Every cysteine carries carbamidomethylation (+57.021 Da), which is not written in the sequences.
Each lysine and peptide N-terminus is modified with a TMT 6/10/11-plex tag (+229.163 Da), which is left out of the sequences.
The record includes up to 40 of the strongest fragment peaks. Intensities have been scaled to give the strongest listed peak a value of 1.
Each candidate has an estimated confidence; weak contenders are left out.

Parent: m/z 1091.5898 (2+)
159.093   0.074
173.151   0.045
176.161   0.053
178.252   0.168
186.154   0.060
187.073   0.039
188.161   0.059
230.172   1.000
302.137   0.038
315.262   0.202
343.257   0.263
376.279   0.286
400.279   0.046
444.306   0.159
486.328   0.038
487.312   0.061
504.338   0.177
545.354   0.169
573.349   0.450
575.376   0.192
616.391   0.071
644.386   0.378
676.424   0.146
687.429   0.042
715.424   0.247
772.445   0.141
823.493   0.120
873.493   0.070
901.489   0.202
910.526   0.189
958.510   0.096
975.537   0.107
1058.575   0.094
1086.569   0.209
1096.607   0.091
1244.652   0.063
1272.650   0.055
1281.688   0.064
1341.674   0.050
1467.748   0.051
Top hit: LTEAAGEGQWSFTAQK
Probability: 99%
Modified residues: only the fixed ones | Calculated monoisotopic mass: 2181.1472 Da | Mass error: +8.2 ppm | Cleavages seen: 15 of 15 | Measured neutral mass: 2181.165 Da | Residues the ladder does not order: none
Labelled peaks: y1 at 376.279 | y2 at 504.338 | y3 at 575.376 | y4 at 676.424 | y5 at 823.493 | y6 at 910.526 | y7 at 1096.607 | y9 at 1281.688 | y11 at 1467.748 | b1 at 343.257 | b2 at 444.306 | b3 at 573.349 | b4 at 644.386 | b5 at 715.424 | b6 at 772.445 | b7 at 901.489 | b8 at 958.510 | b9 at 1086.569 | b10 at 1272.650 | y2-H2O at 486.328 | y2-NH3 at 487.312 | b11-H2O at 1341.674 | a1 at 315.262 | a3 at 545.354 | a4 at 616.391 | a5 at 687.429 | a7 at 873.493 | a9 at 1058.575 | a10 at 1244.652 | GE internal at 187.073 | TEA internal at 302.137 | imm(W) at 159.093 | intact tag at 230.172

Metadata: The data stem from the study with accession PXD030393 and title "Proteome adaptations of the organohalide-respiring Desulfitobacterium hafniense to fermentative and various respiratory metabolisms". The sample analysed here came from Desulfitobacterium hafniense DCB-2. Recorded for this sample: strain: DCB-2; material: cells; extract: OFF-Gel peptide fraction; fraction: 02. The enzyme used for digestion was trypsin. Fragmentation: HCD; instrument: Orbitrap Fusion Lumos.